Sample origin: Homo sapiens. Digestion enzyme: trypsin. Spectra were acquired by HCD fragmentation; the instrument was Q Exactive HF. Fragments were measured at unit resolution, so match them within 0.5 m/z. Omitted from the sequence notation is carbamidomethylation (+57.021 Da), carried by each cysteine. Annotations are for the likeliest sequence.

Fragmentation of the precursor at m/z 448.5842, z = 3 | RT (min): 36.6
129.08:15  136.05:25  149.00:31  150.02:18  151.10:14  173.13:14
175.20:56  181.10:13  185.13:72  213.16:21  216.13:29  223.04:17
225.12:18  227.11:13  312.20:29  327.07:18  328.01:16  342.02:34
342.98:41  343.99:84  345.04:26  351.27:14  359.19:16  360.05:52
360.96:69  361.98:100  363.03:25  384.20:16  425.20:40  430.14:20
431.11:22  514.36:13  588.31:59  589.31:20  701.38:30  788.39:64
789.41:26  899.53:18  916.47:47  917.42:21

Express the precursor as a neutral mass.
1342.731 Da, obtained as 3 × (m/z − 1.00728).

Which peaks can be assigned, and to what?
- 175.20: y(1)+ +R
- 312.20: y(2)+ +H
- 425.20: y(3)+ +L
- 588.31: y(4)+ +Y
- 701.38: y(5)+ +L
- 351.27: y(5)++
- 788.39: y(6)+ +S
- 916.47: y(7)+ +Q
- 213.16: b(2)+ +VL
- 185.13: a(2)+
- 136.05: imm(Y)
- 589.31: y(4)+ isotope
- 789.41: y(6)+ isotope
- 917.42: y(7)+ isotope

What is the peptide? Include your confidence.
VLSQQSLYLHR
ID confidence: 99%

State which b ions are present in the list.
b2.

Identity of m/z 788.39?
Identity of m/z 788.39: y(6)+ - the last 6 residues (SLYLHR), charge 1+.

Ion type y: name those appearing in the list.
y1, y2, y3, y4, y5, y6 and y7.

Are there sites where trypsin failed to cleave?
No missed sites.